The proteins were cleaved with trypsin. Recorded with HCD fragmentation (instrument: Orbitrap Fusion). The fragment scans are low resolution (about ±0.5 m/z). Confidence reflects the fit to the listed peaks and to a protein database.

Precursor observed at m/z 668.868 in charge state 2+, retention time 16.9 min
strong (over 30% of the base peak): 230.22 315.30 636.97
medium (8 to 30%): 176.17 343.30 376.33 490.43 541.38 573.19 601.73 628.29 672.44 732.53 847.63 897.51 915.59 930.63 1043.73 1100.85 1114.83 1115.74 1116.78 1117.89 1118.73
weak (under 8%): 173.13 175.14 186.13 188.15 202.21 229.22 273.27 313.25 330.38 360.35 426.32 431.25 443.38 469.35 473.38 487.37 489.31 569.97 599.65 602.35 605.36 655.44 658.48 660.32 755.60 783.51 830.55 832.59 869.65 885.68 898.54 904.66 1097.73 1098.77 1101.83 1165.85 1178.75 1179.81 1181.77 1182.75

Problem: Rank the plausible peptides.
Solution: [+229.1629]-LM[+15.9949]DNQNK[+229.1629] 0.95

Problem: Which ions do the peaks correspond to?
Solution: y1 (376.33), y4 (732.53), y5 (847.63), b1 (343.30), b3 (605.36), a1 (315.30), y2 or b2 (490.43)

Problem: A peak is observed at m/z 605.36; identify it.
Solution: m/z 605.36, ion b3, the first 3 residues (LMD), charge 1+.

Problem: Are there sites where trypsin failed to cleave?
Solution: Count: 0.